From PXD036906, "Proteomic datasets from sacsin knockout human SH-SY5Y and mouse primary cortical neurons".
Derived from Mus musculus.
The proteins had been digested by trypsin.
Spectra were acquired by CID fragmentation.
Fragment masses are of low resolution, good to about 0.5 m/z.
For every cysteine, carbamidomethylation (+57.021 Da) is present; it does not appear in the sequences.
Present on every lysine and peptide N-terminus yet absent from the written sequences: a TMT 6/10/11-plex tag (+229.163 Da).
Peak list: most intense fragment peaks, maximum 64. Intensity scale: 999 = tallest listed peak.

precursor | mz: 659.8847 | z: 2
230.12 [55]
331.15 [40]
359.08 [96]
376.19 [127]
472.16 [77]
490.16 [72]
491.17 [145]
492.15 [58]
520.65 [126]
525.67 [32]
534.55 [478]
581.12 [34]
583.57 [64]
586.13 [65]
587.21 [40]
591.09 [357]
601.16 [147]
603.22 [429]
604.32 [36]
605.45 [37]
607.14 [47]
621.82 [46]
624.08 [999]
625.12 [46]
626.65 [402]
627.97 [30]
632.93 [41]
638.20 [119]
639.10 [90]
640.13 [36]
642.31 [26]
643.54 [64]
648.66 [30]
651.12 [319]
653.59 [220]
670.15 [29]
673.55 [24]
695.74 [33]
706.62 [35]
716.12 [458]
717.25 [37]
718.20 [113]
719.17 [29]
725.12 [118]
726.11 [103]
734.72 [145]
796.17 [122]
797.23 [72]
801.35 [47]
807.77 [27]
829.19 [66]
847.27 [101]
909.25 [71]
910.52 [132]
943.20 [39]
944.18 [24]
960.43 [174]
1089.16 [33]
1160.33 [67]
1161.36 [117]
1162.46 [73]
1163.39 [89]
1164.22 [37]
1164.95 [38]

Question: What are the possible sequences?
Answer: ELEDLNK
Confidence in the match: probable

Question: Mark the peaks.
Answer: 331.15 (a1), 359.08 (b1), 376.19 (y1), 490.16 (y2), 586.13 (y3-17), 601.16 (b3), 603.22 (y3), 604.32 (y3 isotope), 651.12 (p-18^2), 716.12 (b4), 717.25 (b4 isotope), 718.20 (y4), 719.17 (y4 isotope), 847.27 (y5), 960.43 (y6)

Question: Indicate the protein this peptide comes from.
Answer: Phosphodiesterase (Pde4b, B1AWC9), residues 341 to 347; it is shared, with other genes numbering 1.